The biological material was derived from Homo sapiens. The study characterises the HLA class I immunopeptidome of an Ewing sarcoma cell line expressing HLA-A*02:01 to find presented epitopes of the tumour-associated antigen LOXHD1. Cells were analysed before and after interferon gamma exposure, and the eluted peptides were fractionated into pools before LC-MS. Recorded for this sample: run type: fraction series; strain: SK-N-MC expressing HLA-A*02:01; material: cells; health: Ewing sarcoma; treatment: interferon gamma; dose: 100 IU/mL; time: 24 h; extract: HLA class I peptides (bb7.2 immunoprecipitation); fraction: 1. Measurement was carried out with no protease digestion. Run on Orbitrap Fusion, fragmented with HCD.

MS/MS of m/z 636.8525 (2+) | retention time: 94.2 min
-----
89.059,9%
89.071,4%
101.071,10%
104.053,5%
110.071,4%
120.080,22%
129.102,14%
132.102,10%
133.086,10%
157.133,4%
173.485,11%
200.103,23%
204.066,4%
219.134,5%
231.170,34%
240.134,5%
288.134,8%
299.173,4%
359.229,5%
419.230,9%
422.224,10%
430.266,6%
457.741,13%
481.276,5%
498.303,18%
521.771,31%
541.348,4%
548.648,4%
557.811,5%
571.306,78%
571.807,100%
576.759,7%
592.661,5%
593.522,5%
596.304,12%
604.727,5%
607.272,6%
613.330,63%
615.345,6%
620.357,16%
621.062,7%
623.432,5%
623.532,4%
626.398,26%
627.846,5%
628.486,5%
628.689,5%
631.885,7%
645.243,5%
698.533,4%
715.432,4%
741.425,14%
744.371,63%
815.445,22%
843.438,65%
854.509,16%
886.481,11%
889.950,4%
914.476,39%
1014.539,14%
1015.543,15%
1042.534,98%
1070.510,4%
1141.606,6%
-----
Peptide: RLIDDMVAQVL
P(correct): 99%
Modifications: none | Precursor mass error: -0.2 ppm | Bonds covered: 7 of 10 | Organism: Homo sapiens
Fragment annotation:
101.071,imm(Q)
104.053,imm(M)
132.102,y1+
200.103,internal AQ
231.170,y2+
299.173,internal VAQ
359.229,y3+
422.224,b7++
430.266,y4+
457.741,b8++
481.276,b4-NH3+
498.303,b4+
521.771,b9++
571.306,b10++
571.807,b10++ iso1
596.304,b5-NH3+
613.330,b5+
627.846,p-H2O++
744.371,b6+
815.445,a7+
843.438,b7+
886.481,a8+
914.476,b8+
1014.539,a9+
1015.543,a9+ iso1
1042.534,b9+
1141.606,b10+